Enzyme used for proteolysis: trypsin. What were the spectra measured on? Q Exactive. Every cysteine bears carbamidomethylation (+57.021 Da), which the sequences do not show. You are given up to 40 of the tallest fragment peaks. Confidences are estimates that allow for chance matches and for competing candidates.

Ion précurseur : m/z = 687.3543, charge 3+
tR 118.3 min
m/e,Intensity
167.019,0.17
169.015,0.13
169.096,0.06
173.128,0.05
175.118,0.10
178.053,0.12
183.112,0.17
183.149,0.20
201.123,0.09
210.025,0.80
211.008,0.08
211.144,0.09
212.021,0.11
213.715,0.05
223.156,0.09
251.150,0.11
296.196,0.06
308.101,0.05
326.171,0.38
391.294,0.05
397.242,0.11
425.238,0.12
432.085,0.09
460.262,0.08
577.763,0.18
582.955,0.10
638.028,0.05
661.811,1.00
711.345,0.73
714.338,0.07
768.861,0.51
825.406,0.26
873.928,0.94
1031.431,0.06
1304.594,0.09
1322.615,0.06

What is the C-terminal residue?
Arginine [R].

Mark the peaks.
169.096 internal-PA, 173.128 a2, 175.118 y1, 183.112 b2-H2O, 183.149 internal-LP-CO, 201.123 b2, 211.144 internal-LP, 296.196 b3-H2O, 326.171 internal-PLD, 425.238 internal-PLDV, 460.262 y3, 577.763 y9 2+, 582.955 y15 3+, 661.811 y11 2+, 711.345 y12 2+, 768.861 y13 2+, 825.406 y14 2+, 873.928 y15 2+, 1304.594 y11-H2O, 1322.615 y11

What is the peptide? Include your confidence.
VTLPLDVPAPYTSMDERR
ID confidence: very strong, 99%
Other candidates: n/a